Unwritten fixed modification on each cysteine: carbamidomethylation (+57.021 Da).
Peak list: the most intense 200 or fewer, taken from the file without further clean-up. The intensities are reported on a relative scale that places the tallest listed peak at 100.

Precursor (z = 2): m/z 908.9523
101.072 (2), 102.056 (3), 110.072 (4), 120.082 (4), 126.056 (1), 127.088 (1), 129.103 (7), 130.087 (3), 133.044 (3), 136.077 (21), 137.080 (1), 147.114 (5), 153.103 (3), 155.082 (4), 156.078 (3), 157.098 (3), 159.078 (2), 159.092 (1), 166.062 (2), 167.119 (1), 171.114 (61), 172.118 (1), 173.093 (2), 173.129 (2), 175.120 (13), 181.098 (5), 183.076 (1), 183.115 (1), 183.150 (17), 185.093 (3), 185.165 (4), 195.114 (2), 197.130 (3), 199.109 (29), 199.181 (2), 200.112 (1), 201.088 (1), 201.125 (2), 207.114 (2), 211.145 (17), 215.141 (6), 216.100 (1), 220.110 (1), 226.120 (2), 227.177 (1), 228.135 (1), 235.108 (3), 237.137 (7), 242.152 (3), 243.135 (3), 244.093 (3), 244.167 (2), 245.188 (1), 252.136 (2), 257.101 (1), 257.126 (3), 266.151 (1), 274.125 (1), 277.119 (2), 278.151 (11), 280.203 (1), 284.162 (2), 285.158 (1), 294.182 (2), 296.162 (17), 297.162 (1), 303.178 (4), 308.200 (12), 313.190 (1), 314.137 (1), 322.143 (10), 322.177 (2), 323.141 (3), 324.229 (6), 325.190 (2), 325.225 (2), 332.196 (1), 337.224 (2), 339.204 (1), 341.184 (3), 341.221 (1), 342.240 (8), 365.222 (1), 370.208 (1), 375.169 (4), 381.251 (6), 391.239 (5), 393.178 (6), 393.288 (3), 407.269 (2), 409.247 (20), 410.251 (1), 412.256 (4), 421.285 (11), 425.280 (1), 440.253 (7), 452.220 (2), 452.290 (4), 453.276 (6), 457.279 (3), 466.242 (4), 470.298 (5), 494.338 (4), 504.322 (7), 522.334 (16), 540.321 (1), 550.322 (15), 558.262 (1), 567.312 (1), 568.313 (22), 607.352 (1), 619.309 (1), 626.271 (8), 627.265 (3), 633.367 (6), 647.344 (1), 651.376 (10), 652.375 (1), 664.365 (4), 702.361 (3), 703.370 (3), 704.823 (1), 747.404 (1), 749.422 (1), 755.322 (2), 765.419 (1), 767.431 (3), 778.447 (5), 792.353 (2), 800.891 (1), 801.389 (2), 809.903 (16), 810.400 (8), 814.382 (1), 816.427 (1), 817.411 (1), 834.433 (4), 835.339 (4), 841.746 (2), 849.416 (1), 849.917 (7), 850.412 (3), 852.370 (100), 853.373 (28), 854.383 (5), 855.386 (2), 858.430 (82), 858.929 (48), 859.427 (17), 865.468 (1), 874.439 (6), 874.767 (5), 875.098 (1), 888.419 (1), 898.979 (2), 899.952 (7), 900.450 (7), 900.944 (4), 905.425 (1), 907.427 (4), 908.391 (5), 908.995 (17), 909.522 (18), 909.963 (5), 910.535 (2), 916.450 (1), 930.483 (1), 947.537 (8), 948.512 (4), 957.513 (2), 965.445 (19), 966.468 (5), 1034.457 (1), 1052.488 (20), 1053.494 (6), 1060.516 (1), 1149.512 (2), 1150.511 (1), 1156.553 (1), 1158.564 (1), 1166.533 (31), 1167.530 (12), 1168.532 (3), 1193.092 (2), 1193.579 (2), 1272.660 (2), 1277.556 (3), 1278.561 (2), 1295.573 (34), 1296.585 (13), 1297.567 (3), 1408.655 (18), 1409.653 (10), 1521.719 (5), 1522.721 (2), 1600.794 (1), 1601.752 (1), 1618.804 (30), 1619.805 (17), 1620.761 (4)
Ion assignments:
101.07	immonium Q
102.06	immonium E
133.04	immonium C(cam)
136.08	immonium Y
137.08	immonium Y iso1
167.12	internal PP-CO
171.11	a2
172.12	a2 iso1
173.13	internal SL-CO
175.12	y1
181.10	b2-H2O
183.12	internal SL-H2O
183.15	internal PL-CO
195.11	internal PP
199.11	b2
199.18	internal LL-CO
200.11	b2 iso1
201.13	internal SL
211.15	internal PL
215.14	internal LE-CO
216.10	internal EN-CO
227.18	internal LL
243.14	internal LE
244.09	internal EN
278.15	b3-H2O
296.16	b3
303.18	y2
308.20	internal PPL
324.23	internal PLL
381.25	a4
391.24	b4-H2O
409.25	b4
410.25	b4 iso1
421.29	internal PPLL
453.28	internal PLLE
466.24	y3
494.34	a5
504.32	b5-H2O
522.33	b5
567.31	internal PLLEN
626.27	y4
633.37	b6-H2O
651.38	b6
652.38	b6 iso1
664.37	internal PPLLEN
704.82	y11++
747.40	b7-H2O
755.32	y5
765.42	b7
800.89	y13-H2O++
801.39	y13-NH3++
809.90	y13++
810.40	y13++ iso1
834.43	b8-H2O
835.34	y6-NH3
849.42	y14-H2O++
849.92	y14-NH3++
850.41	y14-NH3++ iso1
852.37	y6
853.37	y6 iso1
854.38	y6 iso2
855.39	y6 iso3
858.43	y14++
858.93	y14++ iso1
859.43	y14++ iso2
899.95	parent-H2O++
900.45	parent-H2O++ iso1
900.94	parent-H2O++ iso2
947.54	b9-H2O
948.51	b9-NH3
965.45	y7
1052.49	y8
1053.49	y8 iso1
1149.51	y9-NH3
1150.51	y9-NH3 iso1
1166.53	y9
1167.53	y9 iso1
1168.53	y9 iso2
1277.56	y10-H2O
1278.56	y10-H2O iso1
1295.57	y10
1296.59	y10 iso1
1408.66	y11
1409.65	y11 iso1
1600.79	y13-H2O
1601.75	y13-NH3
1618.80	y13
1619.81	y13 iso1
Best hit: TPPLLENSLPQ(+0.98)CYQR
Confidence in the match: confident
Intensity explained: 73%
Bond coverage: 14 of 14
Order not shown by the fragments: none

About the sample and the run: The biological material was derived from Homo sapiens. Sample conditions: method: Q Exactive, LC-MS/MS. Protein cleavage by trypsin. Fragmentation was done with HCD.